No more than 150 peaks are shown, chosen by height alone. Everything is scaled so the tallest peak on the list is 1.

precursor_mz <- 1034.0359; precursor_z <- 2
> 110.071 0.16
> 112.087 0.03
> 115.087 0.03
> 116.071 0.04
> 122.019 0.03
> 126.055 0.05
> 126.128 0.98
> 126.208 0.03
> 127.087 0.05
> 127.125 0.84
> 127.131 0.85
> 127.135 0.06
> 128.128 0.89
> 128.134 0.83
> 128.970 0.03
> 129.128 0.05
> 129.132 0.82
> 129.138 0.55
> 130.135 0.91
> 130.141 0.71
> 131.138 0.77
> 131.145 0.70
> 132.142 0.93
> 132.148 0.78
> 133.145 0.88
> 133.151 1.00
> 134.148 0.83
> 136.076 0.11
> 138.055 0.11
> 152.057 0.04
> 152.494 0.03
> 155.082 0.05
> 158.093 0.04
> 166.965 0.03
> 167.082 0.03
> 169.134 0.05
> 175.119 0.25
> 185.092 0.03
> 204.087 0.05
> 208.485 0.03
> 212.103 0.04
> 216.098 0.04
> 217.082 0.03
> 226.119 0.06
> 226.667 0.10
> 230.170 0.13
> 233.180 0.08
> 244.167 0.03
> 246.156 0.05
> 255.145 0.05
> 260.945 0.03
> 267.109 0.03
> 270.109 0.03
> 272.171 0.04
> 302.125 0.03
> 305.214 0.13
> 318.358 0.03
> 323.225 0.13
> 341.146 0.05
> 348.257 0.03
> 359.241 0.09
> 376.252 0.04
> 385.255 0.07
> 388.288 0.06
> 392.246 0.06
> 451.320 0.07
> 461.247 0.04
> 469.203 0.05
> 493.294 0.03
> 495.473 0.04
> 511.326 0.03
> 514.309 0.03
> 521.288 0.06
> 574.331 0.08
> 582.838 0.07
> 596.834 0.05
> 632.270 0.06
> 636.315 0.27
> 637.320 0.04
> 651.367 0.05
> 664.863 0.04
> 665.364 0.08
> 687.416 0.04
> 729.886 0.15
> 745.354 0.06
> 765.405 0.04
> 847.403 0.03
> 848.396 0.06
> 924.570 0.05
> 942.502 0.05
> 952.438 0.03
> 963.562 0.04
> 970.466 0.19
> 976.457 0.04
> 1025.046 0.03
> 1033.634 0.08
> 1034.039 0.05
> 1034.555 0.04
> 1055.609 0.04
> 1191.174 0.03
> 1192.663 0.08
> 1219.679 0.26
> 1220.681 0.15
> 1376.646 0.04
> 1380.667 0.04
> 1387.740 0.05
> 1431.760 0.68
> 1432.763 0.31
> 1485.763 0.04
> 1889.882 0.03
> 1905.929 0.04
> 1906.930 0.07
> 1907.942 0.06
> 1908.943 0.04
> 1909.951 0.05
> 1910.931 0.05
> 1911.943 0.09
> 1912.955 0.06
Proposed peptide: [TMTpro]-SEDPDQQYLILNTAR
Confidence: high, 99%
Mods: a TMTpro tag on the N-terminus
Monoisotopic mass: 2066.0605 Da
Mass error: -1.6 ppm
Intensity explained: 81%
Bonds covered: 11 of 14
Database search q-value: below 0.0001
Source protein: Vacuolar protein sorting-associated protein 35 (VPS35, Q96QK1)
Position in protein: 500-514
Protein's organism: Homo sapiens
Precursor neutral mass: 2066.057 Da
Residues the ladder does not order: P4-D5, Y8-L9, N12-T13
Fragment matches: 112.087 R-NH3 immonium | 126.128 reporter ion | 127.125 reporter ion | 127.131 reporter ion | 127.135 reporter ion | 128.128 reporter ion | 128.134 reporter ion | 129.128 reporter ion | 129.132 reporter ion | 129.138 reporter ion | 130.135 reporter ion | 130.141 reporter ion | 131.138 reporter ion | 131.145 reporter ion | 132.142 reporter ion | 132.148 reporter ion | 133.145 reporter ion | 133.151 reporter ion | 134.148 reporter ion | 136.076 Y immonium | 158.093 y1-NH3 | 175.119 y1 | 246.156 y2 | 305.214 cleaved tag | 341.146 internal PDQ | 392.246 b1 | 461.247 y4 | 469.203 internal PDQQ | 493.294 a2 | 521.288 b2 | 574.331 y5 | 632.270 internal PDQQY | 636.315 b3 | 637.320 b3+i | 687.416 y6 | 745.354 internal PDQQYL | 848.396 b5 | 963.562 y8 | 976.457 b6 | 1034.039 p^2 | 1219.679 y10 | 1220.681 y10+i | 1380.667 b9 | 1431.760 y12 | 1432.763 y12+i

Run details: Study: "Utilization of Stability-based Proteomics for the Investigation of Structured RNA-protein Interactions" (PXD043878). Material from Homo sapiens was analysed. Experimental condition: strain: LNCaP; material: nuclear lysate. Cleaved with trypsin. MS/MS on Orbitrap Exploris 480, fragmentation by HCD.